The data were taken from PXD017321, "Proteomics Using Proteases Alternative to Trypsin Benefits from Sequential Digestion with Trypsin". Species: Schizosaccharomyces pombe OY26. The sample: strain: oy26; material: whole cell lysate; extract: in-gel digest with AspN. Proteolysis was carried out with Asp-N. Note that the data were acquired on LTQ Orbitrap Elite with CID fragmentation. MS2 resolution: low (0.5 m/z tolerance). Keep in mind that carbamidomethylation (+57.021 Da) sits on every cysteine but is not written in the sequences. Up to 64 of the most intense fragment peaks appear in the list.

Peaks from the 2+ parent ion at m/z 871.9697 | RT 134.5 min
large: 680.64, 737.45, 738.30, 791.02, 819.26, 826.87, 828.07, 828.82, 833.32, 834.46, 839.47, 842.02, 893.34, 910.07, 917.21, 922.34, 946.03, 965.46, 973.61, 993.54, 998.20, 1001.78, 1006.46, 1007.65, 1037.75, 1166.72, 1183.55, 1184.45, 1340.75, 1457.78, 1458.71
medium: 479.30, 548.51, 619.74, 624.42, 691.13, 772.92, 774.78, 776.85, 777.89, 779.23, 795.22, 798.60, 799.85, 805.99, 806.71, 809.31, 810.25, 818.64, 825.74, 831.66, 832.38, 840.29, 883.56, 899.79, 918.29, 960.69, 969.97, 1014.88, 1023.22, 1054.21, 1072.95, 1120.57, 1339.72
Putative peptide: DAVPQLLIDAFGVNSLA
Probability: 0.90
Alternative assignments: nothing close
PTMs: none
Matched intensity: 15%
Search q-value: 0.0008
Protein match: Protein transport protein sec24 (sec24, Q9UUI5)
Residues: 827-843
Measured neutral mass: 1741.925 Da
Peak labels:
m/z 624.42: b6
m/z 737.45: b7
m/z 893.34: y9
m/z 965.46: b9
m/z 1006.46: y10
m/z 1007.65: y10 isotope
m/z 1183.55: b11
m/z 1339.72: b13
m/z 1457.78: y14